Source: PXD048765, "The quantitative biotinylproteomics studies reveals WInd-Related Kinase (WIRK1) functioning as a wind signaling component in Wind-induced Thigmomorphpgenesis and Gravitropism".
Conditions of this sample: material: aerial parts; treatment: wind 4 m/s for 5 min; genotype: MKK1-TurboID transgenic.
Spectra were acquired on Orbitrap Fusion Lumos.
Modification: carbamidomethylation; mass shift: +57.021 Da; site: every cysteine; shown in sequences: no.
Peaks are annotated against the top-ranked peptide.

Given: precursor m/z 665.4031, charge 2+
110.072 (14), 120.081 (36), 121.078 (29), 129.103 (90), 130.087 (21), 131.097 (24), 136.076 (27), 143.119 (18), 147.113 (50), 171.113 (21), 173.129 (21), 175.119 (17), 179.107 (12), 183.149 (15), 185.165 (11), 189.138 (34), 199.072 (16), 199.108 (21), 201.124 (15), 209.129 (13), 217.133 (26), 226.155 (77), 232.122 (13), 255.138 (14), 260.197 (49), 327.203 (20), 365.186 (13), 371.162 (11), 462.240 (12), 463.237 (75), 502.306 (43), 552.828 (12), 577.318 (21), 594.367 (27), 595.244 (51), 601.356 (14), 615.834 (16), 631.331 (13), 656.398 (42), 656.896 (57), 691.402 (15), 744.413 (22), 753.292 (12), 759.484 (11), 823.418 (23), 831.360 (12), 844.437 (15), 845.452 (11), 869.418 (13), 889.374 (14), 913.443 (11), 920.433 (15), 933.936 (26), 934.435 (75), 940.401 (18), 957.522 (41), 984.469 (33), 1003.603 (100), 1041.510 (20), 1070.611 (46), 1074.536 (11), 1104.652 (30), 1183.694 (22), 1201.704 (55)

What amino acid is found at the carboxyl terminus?
Residue: lysine (K).

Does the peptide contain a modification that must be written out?
Nope.

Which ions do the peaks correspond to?
- y1, 147.113
- y2, 260.197
- y6, 759.484
- y8, 1003.603
- y8++, 502.306
- y9, 1104.652
- y9++, 552.828
- y10, 1201.704
- y10++, 601.356
- b2, 226.155
- b3, 327.203
- b7, 844.437
- b8, 957.522
- b9, 1070.611
- b10, 1183.694
- y1-H2O, 129.103
- y1-NH3, 130.087
- b2-NH3, 209.129
- precursor-H2O++, 656.398
- precursor-NH3++, 656.896
- int PT-CO, 171.113
- int PT, 199.108
- int PFLCL, 631.331
- int PFLCLI, 744.413
- imm F, 120.081
- b7 M+1, 845.452

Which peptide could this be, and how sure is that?
KPTPFLCLILK
Assignment confidence: almost certain, 99%

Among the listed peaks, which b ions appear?
b2, b3, b7, b8, b9 and b10.

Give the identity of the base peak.
m/z 1003.603: y8, the last 8 residues (PFLCLILK), charge 1+.

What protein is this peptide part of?
Pre-mRNA-splicing factor 38 (PRP38, Q8LB54), residues 66 to 76.

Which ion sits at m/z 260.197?
m/z 260.197, ion y2, the last 2 residues (LK), charge 1+.